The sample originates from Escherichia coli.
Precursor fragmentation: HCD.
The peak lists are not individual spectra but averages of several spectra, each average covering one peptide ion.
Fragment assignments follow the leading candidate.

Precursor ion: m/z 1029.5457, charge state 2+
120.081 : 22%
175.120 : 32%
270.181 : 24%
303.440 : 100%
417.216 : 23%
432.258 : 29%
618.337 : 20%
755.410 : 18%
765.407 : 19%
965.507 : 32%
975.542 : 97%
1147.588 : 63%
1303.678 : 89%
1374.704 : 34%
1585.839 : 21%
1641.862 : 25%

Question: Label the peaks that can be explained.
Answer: {"175.120": "y1", "432.258": "y4", "618.337": "y5", "765.407": "y6", "975.542": "y8", "1147.588": "y10", "1303.678": "y12", "1374.704": "y13", "1641.862": "y16", "270.181": "b3", "417.216": "b4", "755.410": "b8", "120.081": "Imm-F"}

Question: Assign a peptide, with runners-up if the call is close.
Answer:
1. VGLM[+15.9949]GPLAGVGDPIFWGTVR 99%